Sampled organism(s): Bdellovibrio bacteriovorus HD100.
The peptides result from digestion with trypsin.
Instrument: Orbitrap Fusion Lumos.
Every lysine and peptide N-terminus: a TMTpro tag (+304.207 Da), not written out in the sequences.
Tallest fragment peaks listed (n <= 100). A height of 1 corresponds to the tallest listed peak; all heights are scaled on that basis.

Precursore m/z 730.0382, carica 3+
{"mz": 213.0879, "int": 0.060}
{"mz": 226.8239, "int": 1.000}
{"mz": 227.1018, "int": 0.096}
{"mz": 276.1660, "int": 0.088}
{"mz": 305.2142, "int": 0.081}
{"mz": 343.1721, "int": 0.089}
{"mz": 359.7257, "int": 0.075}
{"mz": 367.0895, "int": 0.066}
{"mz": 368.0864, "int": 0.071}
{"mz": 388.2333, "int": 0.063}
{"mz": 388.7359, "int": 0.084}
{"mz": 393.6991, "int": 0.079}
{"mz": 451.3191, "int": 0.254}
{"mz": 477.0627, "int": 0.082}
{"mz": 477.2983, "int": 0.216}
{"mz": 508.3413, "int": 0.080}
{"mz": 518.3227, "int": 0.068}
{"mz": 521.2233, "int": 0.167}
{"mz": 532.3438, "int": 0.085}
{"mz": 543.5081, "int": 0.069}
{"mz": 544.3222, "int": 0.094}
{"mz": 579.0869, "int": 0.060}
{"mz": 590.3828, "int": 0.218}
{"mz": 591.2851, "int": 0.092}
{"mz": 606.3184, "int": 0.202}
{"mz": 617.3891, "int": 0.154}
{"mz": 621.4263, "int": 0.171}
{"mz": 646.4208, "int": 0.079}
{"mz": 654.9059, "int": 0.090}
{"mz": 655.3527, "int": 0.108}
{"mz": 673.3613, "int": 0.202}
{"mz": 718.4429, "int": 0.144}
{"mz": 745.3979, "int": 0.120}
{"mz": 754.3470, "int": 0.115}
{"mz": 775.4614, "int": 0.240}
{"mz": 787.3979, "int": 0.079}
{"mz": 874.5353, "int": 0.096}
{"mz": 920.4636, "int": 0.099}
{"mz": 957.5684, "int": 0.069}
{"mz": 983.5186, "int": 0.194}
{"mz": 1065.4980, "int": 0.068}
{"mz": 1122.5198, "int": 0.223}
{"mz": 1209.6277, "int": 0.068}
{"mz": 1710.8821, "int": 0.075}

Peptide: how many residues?
It has 16 residues.

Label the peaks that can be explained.
y2+ = 276.17, y4+ = 591.29, y5+ = 754.35, b2+ = 477.30, b3+ = 590.38, b4+ = 718.44, b5+ = 775.46, b6+ = 874.54, y8-CH4SO+ = 1065.50, y9-CH4SO+ = 1122.52, tag ion = 305.21

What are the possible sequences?
TALQGVQGM[Oxidation]LDYWETR
Match probability: 99%

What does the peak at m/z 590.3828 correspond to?
Ion b3+ is the peak at m/z 590.3828: the first 3 residues (TAL), charge 1+.

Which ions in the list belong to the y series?
y2, y4 and y5.